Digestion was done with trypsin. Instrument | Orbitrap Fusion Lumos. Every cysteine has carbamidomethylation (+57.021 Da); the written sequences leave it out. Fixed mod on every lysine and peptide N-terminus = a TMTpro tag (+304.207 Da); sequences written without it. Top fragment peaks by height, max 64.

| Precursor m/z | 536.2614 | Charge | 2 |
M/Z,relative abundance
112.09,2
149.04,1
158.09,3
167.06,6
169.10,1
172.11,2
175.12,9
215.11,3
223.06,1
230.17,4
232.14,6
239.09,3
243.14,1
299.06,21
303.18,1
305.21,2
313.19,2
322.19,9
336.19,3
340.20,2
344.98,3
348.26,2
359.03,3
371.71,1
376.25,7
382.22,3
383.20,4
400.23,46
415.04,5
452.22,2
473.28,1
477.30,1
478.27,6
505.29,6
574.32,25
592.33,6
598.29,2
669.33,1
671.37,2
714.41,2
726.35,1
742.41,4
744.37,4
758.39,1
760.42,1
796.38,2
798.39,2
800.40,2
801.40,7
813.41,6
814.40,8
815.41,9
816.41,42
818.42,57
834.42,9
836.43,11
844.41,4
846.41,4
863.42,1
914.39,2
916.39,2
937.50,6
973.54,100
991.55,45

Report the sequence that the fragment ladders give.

The precursor m/z of 536.2614 at charge 2+ translates to a neutral mass of 1070.508 Da.

The y-ion series, read from the C-terminus, with a start of 19.018 (water plus a proton):
y1 175.12: +156.10 = R
y2 232.14: +57.02 = G
y3 303.18: +71.04 = A
y4 400.23: +97.05 = P
Gap between the last y ion and the whole peptide (MH+): 671.29 = a stretch of undetermined residues

b series (read from the N-terminus; start 1.007, a proton):
b1 376.25: +375.24 = A with the terminal +304.21
b2 505.29: +129.04 = E

b 505.29 plus y 400.23 differs from the neutral mass plus two protons by 167.00 = S(+79.97)

The match is AES(ph)PAGR (calculated mass 1070.508 Da).

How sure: 99%
Fragment assignments: 112.09 [imm. R-NH3], 158.09 [y1-NH3], 175.12 [y1], 215.11 [y2-NH3], 232.14 [y2], 303.18 [y3], 305.21 [cleaved tag], 348.26 [a1], 376.25 [b1], 382.22 [y4-H2O], 383.20 [y4-NH3], 400.23 [y4], 477.30 [a2], 505.29 [b2], 574.32 [b3-H3PO4], 598.29 [y6-H3PO4], 671.37 [b4-H3PO4], 742.41 [b5-H3PO4]